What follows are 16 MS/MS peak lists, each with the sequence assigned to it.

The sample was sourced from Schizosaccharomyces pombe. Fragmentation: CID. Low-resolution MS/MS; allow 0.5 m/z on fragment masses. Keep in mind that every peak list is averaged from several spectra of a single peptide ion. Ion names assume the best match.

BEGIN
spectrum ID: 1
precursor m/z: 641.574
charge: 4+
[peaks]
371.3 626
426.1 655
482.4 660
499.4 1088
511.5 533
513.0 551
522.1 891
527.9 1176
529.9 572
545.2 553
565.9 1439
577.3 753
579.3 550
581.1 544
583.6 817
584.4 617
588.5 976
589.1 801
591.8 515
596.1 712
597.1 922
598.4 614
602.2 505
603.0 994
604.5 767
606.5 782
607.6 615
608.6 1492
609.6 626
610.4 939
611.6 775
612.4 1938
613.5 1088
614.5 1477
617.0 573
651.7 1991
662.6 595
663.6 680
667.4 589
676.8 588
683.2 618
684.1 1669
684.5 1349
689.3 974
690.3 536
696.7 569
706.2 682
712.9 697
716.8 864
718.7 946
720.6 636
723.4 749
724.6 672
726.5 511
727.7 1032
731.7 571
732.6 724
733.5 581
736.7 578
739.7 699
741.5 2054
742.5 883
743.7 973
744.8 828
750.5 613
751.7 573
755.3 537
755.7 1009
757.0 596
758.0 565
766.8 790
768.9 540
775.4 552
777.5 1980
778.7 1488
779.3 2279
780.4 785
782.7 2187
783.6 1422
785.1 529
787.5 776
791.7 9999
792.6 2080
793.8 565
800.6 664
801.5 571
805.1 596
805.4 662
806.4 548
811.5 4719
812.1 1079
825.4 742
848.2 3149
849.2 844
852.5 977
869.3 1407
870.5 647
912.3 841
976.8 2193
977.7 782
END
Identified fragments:
y4: 499.4
y5: 612.4
y6: 741.5
b13^2+: 684.1
b14^2+: 727.7
b15^2+: 791.7
b16^2+: 848.2
b17^2+: 912.3
b18^2+: 976.8
b22^3+: 811.5
y7-NH3: 852.5
y6 isotope: 742.5
Interpretation: ANGVQHFRANGTISQLQEIQHTN - 99%
Monoisotopic mass: 2562.2687 Da

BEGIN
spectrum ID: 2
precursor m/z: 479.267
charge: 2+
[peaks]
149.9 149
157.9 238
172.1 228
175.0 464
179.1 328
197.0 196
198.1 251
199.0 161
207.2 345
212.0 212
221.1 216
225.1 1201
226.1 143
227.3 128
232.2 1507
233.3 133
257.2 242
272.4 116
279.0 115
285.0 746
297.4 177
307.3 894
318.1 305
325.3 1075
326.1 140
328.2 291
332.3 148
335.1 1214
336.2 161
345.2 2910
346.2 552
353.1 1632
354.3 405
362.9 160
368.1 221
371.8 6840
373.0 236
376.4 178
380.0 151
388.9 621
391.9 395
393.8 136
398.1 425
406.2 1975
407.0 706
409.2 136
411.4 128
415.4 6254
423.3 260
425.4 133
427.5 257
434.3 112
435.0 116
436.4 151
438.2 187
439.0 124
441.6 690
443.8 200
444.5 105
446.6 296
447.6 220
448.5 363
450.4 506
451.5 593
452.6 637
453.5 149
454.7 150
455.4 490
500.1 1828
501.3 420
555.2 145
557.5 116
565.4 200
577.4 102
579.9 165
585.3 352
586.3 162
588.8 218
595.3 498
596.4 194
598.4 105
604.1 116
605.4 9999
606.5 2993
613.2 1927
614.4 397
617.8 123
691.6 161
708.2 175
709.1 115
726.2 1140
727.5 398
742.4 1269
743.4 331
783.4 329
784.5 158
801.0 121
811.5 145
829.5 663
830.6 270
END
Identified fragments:
y1: 175.0
y2: 232.2
y3: 345.2
y5: 605.4
y6: 742.4
y6^2+: 371.8
y7: 829.5
y7^2+: 415.4
b4: 353.1
b5: 500.1
b6: 613.2
b6^2+: 307.3
b7: 726.2
b8: 783.4
y3-NH3: 328.2
y7-H2O^2+: 406.2
b3-H2O: 198.1
b4-H2O: 335.1
b6-H2O: 595.3
b4 isotope: 354.3
b5 isotope: 501.3
b6-H2O isotope: 596.4
y5 isotope: 606.5
y6 isotope: 743.4
b8 isotope: 784.5
y7 isotope: 830.6
Interpretation: GASHFIIGR - 99%
Monoisotopic mass: 956.5192 Da

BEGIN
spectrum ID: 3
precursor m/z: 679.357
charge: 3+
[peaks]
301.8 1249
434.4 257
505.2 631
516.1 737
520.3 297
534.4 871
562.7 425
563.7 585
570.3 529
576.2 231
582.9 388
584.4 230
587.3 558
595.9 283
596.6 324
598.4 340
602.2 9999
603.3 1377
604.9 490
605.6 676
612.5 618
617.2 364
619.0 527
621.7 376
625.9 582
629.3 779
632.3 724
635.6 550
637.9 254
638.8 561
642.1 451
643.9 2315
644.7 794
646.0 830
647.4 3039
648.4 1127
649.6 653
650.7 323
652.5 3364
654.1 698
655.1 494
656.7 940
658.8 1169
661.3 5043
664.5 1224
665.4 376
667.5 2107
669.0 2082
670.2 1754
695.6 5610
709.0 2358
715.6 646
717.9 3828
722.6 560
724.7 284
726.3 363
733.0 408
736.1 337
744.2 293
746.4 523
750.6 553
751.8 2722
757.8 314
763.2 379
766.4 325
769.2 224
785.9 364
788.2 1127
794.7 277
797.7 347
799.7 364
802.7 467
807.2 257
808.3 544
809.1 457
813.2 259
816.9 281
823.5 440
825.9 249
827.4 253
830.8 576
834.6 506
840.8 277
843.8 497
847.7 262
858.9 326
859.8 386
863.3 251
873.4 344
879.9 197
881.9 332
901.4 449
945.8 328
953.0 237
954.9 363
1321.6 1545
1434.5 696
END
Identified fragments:
y5: 505.2
y6: 602.2
y6^2+: 301.8
y13^2+: 695.6
y14^2+: 751.8
b5: 534.4
b6: 647.4
b12: 1321.6
b12^2+: 661.3
b13^2+: 717.9
b6-H2O: 629.3
b8-H2O: 873.4
b12-H2O^2+: 652.5
b13-H2O^2+: 709.0
y6 isotope: 603.3
b6 isotope: 648.4
Interpretation: GYVTLLPM(ox)M(ox)LGLLPADSGR - 99%
Monoisotopic mass: 2035.0482 Da

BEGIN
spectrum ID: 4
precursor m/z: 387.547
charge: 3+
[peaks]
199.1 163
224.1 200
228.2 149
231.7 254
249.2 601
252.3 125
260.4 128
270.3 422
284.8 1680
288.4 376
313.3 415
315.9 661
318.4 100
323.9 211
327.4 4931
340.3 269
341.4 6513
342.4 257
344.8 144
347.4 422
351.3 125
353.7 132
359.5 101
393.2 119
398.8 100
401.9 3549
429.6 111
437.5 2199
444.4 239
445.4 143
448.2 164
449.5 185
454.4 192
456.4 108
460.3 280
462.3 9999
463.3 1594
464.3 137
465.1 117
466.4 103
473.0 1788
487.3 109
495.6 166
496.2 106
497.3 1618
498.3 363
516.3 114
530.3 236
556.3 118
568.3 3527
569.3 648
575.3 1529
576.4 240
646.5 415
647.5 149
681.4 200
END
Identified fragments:
y3: 347.4
y4: 462.3
y4^2+: 231.7
y5: 575.3
y6: 646.5
y6^2+: 323.9
y7^2+: 401.9
y8^2+: 437.5
y9^2+: 473.0
y4-H2O: 444.4
b3-H2O: 270.3
b5-H2O: 497.3
b6-H2O^2+: 284.8
b7-H2O^2+ or b4-H2O: 341.4
y4 isotope: 463.3
b5-H2O isotope: 498.3
y5 isotope: 576.4
y6 isotope: 647.5
Interpretation: ESAARAIDSLK - 99%
Monoisotopic mass: 1159.6197 Da

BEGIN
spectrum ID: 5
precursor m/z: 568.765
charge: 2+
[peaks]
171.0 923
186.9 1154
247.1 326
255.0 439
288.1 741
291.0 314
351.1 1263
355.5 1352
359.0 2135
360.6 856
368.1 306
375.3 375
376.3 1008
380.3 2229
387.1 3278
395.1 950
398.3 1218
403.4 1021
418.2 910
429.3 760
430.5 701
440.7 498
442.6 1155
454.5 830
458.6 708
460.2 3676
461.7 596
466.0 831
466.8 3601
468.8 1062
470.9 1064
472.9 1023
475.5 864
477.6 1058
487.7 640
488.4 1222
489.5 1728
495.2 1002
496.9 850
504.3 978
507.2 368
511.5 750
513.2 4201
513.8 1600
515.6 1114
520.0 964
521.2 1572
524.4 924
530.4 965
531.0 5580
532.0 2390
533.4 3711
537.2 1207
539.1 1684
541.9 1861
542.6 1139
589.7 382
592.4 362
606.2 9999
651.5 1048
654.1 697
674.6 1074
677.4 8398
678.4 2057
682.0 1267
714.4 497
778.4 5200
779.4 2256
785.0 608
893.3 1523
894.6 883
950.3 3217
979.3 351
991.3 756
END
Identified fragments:
y3: 351.1
y6: 606.2
y7: 677.4
y8: 778.4
y9: 893.3
y10: 950.3
b2: 186.9
b4: 359.0
b5: 460.2
b6: 531.0
b6-H2O: 513.2
b6 isotope: 532.0
y7 isotope: 678.4
y8 isotope: 779.4
Interpretation: DAGDTAPASGFK - 99%
Monoisotopic mass: 1135.5146 Da

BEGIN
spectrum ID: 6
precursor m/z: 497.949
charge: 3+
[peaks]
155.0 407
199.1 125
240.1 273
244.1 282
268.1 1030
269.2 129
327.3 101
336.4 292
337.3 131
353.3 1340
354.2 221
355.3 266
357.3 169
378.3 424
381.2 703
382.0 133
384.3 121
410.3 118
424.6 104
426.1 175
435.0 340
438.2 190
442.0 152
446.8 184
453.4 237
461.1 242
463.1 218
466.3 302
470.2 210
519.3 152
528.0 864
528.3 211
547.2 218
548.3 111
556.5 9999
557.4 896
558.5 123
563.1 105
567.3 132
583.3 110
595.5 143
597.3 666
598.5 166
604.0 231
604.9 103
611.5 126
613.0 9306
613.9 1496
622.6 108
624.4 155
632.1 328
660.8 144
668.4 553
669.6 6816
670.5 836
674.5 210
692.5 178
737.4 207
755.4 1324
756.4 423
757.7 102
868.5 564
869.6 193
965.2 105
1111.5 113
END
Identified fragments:
y3: 355.3
y5: 597.3
y6: 668.4
y7: 755.4
y7^2+: 378.3
y8: 868.5
y8^2+: 435.0
y9^2+: 528.0
y10^2+: 556.5
y11^2+: 613.0
y12^2+: 669.6
b2: 155.0
b3: 268.1
b4: 381.2
b7: 737.4
y4-H2O: 466.3
y11-H2O^2+: 604.0
a3: 240.1
a4: 353.3
y7 isotope: 756.4
y8 isotope: 869.6
Interpretation: GPLIGWISAIEAHK - 99%
Monoisotopic mass: 1490.8245 Da

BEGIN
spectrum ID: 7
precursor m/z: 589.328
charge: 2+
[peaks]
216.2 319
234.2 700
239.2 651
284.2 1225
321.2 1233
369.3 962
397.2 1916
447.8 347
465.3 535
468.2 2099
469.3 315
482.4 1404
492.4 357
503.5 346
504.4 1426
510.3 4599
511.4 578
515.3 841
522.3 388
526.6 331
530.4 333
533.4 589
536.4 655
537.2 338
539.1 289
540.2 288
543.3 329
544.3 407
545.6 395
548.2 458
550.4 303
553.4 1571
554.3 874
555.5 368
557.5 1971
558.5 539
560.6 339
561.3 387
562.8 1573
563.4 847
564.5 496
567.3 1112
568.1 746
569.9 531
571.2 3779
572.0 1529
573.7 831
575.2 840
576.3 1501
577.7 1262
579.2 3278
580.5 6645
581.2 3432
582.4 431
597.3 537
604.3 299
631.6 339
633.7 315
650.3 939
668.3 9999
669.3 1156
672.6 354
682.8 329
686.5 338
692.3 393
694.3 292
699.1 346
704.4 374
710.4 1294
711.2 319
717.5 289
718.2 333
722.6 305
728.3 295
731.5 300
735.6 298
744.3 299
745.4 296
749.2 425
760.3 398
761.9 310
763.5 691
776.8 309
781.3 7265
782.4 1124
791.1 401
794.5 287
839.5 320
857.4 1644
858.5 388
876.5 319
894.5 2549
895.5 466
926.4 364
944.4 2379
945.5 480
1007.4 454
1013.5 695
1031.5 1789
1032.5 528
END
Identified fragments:
y2: 234.2
y3: 321.2
y4: 468.2
y5: 597.3
y6: 668.3
y7: 781.3
y8: 894.5
y9^2+: 504.4
b3: 284.2
b4: 397.2
b5: 510.3
b7: 710.4
b8: 857.4
b9: 944.4
b10: 1031.5
y6-H2O: 650.3
y8-H2O: 876.5
b5-H2O: 492.4
b6-H2O: 563.4
b7-H2O: 692.3
b8-H2O: 839.5
b9-H2O: 926.4
b10-H2O: 1013.5
a4: 369.3
a6: 553.4
precursor-H2O^2+: 580.5
y4 isotope: 469.3
b5 isotope: 511.4
y6 isotope: 669.3
y7 isotope: 782.4
b8 isotope: 858.5
y8 isotope: 895.5
b9 isotope: 945.5
b10 isotope: 1032.5
Interpretation: GLLLLAEM(ox)SSK - 99%
Monoisotopic mass: 1176.6424 Da

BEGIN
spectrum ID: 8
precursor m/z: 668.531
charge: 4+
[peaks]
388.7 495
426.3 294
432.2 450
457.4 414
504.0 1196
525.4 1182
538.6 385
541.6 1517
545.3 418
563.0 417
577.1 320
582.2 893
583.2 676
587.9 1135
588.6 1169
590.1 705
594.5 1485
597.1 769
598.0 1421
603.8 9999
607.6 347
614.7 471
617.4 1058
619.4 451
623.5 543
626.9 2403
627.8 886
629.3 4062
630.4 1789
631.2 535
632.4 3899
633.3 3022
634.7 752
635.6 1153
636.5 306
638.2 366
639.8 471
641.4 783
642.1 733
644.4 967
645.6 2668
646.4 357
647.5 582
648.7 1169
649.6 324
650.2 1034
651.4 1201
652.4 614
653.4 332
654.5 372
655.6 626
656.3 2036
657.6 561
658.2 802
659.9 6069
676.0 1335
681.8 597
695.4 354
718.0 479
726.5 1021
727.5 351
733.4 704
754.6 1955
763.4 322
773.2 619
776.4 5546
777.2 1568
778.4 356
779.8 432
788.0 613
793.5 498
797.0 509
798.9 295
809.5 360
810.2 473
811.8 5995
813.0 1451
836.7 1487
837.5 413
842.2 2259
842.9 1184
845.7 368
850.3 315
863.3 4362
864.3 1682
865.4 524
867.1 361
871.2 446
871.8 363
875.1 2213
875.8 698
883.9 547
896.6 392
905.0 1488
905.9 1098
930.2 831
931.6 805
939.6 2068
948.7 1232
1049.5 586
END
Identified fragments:
y5: 629.3
y6: 776.4
y7: 863.3
y8: 1049.5
y8^2+: 525.4
b11^2+: 726.5
b13^2+: 811.8
b14^2+: 905.0
b14^3+: 603.8
b15^2+: 948.7
b5-NH3: 650.2
b15-H2O^2+: 939.6
y5 isotope: 630.4
y7 isotope: 864.3
Interpretation: DNYHHTM(ox)FEM(ox)LGNWSFGDYFK - 90%
Monoisotopic mass: 2670.0944 Da

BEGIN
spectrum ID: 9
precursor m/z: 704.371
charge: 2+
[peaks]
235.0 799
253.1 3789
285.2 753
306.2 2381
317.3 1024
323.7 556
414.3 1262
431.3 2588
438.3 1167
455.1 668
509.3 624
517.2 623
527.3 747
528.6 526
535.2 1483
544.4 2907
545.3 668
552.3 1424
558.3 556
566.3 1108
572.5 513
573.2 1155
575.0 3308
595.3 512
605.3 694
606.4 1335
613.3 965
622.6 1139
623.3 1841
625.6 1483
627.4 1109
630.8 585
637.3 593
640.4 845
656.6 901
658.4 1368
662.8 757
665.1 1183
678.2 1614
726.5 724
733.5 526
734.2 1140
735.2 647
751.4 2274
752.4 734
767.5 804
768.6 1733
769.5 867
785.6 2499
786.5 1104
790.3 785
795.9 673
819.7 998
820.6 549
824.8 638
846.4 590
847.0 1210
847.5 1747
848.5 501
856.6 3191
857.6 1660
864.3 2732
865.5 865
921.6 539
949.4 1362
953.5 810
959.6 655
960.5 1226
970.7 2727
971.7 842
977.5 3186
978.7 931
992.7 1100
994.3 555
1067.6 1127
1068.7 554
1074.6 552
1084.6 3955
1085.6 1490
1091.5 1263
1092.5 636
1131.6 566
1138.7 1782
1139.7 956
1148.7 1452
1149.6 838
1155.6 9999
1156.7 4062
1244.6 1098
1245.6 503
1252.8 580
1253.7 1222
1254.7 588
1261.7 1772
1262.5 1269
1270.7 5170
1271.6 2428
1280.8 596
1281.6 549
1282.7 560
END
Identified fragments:
y3: 317.3
y4: 431.3
y5: 544.4
y7: 785.6
y8: 856.6
y9: 970.7
y10: 1084.6
y11: 1155.6
y12: 1270.7
b2: 253.1
b4: 438.3
b5: 552.3
b6: 623.3
b7: 751.4
b8: 864.3
b9: 977.5
b10: 1091.5
b11: 1148.7
b11^2+: 575.0
b12: 1261.7
y4-NH3: 414.3
y5-NH3: 527.3
y6-NH3: 640.4
y10-NH3: 1067.6
y11-NH3: 1138.7
y12-H2O: 1252.8
y12-NH3: 1253.7
b3-H2O: 306.2
b5-NH3: 535.2
b6-H2O: 605.3
b8-H2O: 846.4
b8-NH3: 847.5
b9-H2O: 959.6
b9-NH3: 960.5
b10-NH3: 1074.6
b11-NH3: 1131.6
b12-NH3: 1244.6
a6: 595.3
y5 isotope: 545.3
b7 isotope: 752.4
y7 isotope: 786.5
b8-NH3 isotope: 848.5
y8 isotope: 857.6
y9 isotope: 971.7
y10-NH3 isotope: 1068.7
y10 isotope: 1085.6
b10 isotope: 1092.5
y11-NH3 isotope: 1139.7
b11 isotope: 1149.6
y11 isotope: 1156.7
b12-NH3 isotope: 1245.6
y12-NH3 isotope: 1254.7
b12 isotope: 1262.5
y12 isotope: 1271.6
Interpretation: HDANNAQLLNGLK - 99%
Monoisotopic mass: 1406.7266 Da

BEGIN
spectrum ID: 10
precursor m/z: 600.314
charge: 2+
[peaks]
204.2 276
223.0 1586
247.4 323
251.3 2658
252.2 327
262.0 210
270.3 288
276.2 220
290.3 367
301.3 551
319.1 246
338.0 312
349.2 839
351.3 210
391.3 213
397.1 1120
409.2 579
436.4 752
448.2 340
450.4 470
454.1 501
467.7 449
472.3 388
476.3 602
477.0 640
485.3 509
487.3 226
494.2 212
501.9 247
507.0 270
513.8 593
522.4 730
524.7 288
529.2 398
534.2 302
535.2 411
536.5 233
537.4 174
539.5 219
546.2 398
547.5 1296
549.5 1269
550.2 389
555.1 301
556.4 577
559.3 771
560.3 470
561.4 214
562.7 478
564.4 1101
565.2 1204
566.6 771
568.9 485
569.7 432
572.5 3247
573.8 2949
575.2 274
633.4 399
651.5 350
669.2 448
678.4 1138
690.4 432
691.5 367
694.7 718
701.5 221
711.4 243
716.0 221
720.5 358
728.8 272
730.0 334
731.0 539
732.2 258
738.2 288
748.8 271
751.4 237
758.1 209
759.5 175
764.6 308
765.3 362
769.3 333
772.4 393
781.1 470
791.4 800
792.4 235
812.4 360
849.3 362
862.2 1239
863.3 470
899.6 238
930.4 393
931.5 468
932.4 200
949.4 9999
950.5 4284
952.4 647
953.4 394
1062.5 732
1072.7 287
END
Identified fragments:
y2: 276.2
y3: 436.4
y4: 549.5
y5: 678.4
y6: 791.4
y8: 949.4
b2: 251.3
b4: 409.2
b5: 522.4
b6: 651.5
b7: 764.6
y8-H2O: 931.5
b4-H2O: 391.3
b6-H2O: 633.4
a2: 223.0
y6 isotope: 792.4
y8-H2O isotope: 932.4
y8 isotope: 950.5
Interpretation: HISALELC(cam)TR - 99%
Monoisotopic mass: 1198.6128 Da

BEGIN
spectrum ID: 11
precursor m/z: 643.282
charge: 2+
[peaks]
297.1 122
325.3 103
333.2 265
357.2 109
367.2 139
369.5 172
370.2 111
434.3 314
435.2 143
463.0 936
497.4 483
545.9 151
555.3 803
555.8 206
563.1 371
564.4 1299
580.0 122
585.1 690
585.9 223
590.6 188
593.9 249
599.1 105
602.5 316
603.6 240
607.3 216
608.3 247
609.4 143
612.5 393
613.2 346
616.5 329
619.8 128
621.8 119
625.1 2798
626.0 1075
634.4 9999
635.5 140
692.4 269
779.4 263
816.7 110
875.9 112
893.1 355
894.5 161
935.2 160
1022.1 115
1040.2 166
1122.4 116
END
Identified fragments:
y3: 333.2
y4: 434.3
y5: 563.1
y6: 692.4
y7: 779.4
y10^2+: 564.4
y10-H2O^2+: 555.3
precursor-H2O^2+: 634.4
Interpretation: GTSM(ox)NSEETSVK - 99%
Monoisotopic mass: 1284.5504 Da

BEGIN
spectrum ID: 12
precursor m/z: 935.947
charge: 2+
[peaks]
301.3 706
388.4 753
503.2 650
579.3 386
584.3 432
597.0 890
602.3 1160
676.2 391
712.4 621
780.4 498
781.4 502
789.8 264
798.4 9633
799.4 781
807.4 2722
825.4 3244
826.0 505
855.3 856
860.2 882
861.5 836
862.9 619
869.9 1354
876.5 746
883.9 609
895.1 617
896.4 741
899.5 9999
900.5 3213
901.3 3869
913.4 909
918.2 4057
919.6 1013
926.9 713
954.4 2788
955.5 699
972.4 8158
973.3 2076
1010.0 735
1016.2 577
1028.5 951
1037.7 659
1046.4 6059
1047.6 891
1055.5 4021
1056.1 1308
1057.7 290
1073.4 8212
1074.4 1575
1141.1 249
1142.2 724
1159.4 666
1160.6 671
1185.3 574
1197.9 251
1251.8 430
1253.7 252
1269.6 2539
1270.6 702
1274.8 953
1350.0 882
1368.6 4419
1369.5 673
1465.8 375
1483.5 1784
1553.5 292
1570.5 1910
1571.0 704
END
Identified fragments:
y3: 301.3
y4: 388.4
y5: 503.2
y6: 602.3
y8: 798.4
y9: 899.5
y10: 1046.4
y11: 1159.4
y12: 1274.8
b6: 597.0
b7: 712.4
b8: 825.4
b9: 972.4
b10: 1073.4
b12: 1269.6
b13: 1368.6
b14: 1483.5
b15: 1570.5
y6-H2O: 584.3
y8-H2O: 780.4
y8-NH3: 781.4
y10-H2O: 1028.5
b6-H2O: 579.3
b8-H2O: 807.4
b9-H2O: 954.4
b10-H2O: 1055.5
b14-H2O: 1465.8
precursor-H2O^2+: 926.9
y8 isotope: 799.4
y9 isotope: 900.5
b9-H2O isotope: 955.5
b9 isotope: 973.3
y10 isotope: 1047.6
b10 isotope: 1074.4
b12 isotope: 1270.6
b13 isotope: 1369.5
Interpretation: FGTGSFDIFTPVVDSPAN - 99%
Monoisotopic mass: 1869.8785 Da

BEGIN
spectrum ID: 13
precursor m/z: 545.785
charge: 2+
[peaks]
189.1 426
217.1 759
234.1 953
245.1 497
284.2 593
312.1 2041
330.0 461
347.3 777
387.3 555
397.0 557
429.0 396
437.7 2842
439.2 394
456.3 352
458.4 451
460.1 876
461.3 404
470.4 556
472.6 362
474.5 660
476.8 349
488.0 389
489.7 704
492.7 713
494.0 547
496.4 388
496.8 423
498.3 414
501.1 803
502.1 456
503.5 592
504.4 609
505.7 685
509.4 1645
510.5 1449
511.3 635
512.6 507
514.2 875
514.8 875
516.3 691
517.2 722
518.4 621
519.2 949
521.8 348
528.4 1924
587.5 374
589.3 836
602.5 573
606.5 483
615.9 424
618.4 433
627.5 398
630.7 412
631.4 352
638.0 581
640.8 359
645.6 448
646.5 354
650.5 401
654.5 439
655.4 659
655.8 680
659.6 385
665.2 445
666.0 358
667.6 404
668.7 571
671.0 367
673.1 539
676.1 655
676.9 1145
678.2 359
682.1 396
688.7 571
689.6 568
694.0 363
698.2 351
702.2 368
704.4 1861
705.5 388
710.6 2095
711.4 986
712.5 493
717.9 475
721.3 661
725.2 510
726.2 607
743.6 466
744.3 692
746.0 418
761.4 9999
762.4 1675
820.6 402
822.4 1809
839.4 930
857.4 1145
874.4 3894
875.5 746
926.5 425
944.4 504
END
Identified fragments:
y2: 234.1
y3: 347.3
y5: 589.3
y6: 704.4
y7: 761.4
y8: 874.4
y8^2+: 437.7
b7: 744.3
b8: 857.4
b9: 944.4
b3-H2O: 312.1
b8-H2O: 839.4
b9-H2O: 926.5
a2: 189.1
y6 isotope: 705.5
y7 isotope: 762.4
y8 isotope: 875.5
Interpretation: DTIGDEILSK - 99%
Monoisotopic mass: 1089.5554 Da

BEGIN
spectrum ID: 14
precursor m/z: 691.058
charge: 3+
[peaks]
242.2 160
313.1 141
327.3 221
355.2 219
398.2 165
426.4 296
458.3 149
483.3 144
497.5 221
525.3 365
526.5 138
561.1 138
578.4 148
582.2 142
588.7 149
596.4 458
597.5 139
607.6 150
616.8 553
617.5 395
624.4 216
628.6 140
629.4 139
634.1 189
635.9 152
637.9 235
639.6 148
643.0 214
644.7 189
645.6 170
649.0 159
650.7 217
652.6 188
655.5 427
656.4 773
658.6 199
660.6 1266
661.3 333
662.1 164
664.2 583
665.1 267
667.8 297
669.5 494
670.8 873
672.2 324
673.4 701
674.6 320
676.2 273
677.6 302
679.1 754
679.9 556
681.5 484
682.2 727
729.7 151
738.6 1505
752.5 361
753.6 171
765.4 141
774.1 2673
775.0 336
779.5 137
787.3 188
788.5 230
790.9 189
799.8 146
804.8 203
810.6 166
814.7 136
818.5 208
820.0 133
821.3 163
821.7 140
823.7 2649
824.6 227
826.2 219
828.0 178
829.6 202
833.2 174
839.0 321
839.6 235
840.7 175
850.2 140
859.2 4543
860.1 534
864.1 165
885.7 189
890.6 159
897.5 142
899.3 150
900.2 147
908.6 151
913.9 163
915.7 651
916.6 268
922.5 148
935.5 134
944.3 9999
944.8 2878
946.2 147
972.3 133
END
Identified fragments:
y5: 624.4
y13^2+: 738.6
y14^2+: 774.1
y15^2+: 823.7
y16^2+: 859.2
y18^2+: 944.3
b4: 355.2
b5: 426.4
b6: 525.3
b7: 596.4
b10: 839.6
y11^2+ or b14^2+: 660.6
b7 isotope: 597.5
Interpretation: AIGLAVAVGSGFIYQTTFKK - 99%
Monoisotopic mass: 2070.1514 Da

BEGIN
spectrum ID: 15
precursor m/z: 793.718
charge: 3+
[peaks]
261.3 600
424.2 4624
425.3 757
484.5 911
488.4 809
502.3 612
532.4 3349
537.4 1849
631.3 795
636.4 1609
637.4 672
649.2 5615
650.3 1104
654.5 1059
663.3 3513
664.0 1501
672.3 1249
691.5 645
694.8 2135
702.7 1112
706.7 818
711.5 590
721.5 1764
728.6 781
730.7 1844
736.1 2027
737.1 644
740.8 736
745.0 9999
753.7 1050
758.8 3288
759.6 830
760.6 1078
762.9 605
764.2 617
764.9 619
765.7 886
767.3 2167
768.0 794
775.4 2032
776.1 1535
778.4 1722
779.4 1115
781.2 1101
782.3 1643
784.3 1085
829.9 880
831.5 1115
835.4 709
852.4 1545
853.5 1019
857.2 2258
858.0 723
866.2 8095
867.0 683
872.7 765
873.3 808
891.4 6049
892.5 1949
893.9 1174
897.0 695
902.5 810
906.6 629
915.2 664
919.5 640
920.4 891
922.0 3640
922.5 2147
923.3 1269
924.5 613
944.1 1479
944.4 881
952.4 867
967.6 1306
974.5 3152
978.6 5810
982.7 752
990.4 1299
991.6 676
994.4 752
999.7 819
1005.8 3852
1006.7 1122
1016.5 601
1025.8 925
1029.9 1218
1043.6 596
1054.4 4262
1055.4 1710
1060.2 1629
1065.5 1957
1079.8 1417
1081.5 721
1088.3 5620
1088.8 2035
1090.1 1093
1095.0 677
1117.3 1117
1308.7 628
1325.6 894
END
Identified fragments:
y2: 261.3
y3: 424.2
y4: 537.4
y5: 636.4
y7: 852.4
y9: 994.4
y12: 1325.6
y12^2+: 663.3
y13^2+: 745.0
y15^2+: 866.2
y17^2+: 944.1
y18^2+: 1025.8
y19^2+: 1090.1
b6: 649.2
b7: 778.4
b8: 891.4
b9: 1054.4
b17^2+: 922.0
b18^2+: 978.6
b19^2+: 1060.2
b20^2+: 1117.3
y7-NH3: 835.4
y12-NH3: 1308.7
y18-H2O^2+: 1016.5
b6-H2O: 631.3
b8-H2O: 873.3
y3 isotope: 425.3
y5 isotope: 637.4
b6 isotope: 650.3
b7 isotope: 779.4
y7 isotope: 853.5
b8 isotope: 892.5
b9 isotope: 1055.4
Interpretation: AEEYGVEIYPSFAASEVLYNK - 99%
Monoisotopic mass: 2378.1318 Da

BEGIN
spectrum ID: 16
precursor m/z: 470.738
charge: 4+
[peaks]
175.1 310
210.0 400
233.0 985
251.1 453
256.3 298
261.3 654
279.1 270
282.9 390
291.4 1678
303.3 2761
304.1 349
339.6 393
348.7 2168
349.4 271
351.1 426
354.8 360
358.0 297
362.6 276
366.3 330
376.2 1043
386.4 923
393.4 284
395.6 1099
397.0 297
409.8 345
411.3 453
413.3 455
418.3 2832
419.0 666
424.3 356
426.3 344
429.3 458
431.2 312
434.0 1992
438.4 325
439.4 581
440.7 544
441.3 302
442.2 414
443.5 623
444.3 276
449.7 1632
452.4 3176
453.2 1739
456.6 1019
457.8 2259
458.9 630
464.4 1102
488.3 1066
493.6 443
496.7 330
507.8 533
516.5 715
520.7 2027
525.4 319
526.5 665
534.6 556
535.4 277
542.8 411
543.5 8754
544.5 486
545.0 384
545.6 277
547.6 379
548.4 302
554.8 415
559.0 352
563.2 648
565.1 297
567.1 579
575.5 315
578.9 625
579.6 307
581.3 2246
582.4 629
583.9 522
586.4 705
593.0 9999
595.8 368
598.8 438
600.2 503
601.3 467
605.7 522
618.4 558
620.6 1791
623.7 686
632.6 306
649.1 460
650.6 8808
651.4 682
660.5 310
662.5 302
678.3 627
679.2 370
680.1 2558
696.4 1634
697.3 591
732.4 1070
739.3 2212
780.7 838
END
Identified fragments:
y2: 303.3
y3: 418.3
y4: 581.3
y4^2+: 291.4
y5: 696.4
y5^2+: 348.7
b10^2+: 543.5
b11^2+: 593.0
b12^2+: 650.6
b14-H2O^2+: 780.7
y7^2+ or b12^3+: 434.0
y4 isotope: 582.4
y5 isotope: 697.3
Interpretation: GLVLHHEIDAVDYDQR - 99%
Monoisotopic mass: 1878.9224 Da